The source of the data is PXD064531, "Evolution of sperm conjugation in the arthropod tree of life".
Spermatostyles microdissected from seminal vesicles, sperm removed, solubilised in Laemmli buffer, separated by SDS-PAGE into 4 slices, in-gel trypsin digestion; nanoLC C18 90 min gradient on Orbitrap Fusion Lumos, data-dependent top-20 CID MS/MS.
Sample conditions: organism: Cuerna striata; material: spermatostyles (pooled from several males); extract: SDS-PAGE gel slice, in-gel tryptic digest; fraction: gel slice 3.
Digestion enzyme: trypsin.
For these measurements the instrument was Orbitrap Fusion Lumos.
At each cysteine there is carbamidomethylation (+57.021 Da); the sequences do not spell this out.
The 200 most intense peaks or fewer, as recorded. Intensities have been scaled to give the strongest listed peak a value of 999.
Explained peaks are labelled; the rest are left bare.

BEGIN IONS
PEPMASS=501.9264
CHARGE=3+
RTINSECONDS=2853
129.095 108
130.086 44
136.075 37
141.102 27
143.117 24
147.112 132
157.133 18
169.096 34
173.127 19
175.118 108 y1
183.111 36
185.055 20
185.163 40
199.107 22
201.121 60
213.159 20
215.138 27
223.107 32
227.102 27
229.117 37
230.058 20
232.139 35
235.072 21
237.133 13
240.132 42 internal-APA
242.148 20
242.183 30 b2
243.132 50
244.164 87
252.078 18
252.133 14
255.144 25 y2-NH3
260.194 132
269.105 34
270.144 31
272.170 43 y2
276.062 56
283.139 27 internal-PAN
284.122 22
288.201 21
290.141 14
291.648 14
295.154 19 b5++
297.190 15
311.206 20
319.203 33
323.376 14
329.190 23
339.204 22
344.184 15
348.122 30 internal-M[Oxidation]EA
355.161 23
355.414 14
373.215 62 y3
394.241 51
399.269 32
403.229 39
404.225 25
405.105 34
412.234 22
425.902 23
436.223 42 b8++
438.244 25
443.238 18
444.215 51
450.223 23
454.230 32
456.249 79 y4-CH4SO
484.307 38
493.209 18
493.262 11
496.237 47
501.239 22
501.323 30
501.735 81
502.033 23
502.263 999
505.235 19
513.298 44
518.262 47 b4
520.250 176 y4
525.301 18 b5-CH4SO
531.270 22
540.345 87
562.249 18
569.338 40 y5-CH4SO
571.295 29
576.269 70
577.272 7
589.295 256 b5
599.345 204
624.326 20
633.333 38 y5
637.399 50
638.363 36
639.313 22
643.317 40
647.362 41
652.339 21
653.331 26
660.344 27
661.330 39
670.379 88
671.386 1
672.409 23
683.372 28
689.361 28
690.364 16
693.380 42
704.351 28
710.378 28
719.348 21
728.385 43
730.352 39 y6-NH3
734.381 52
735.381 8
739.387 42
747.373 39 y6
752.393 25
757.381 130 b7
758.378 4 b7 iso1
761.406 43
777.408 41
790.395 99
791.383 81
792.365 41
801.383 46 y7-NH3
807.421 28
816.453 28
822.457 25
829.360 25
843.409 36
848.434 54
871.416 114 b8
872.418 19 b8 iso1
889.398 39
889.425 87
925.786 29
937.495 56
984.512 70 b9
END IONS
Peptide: KLM[Oxidation]EAPANIM[Oxidation]TPR
Posterior probability: 0.99
Chemical formula: C63H110N18O20S2
Theoretical neutral mass: 1502.7585 Da
Error: -0.8 ppm
Share of listed intensity explained: 23%
Cleavages seen: 9 of 12
Protein: Cytosol aminopeptidase (g.25466, A0A1B6F785)
Location: 228-240
Precursor neutral mass: 1502.757 Da
Order taken from the database: K1-L2, M3-E4, P6-A7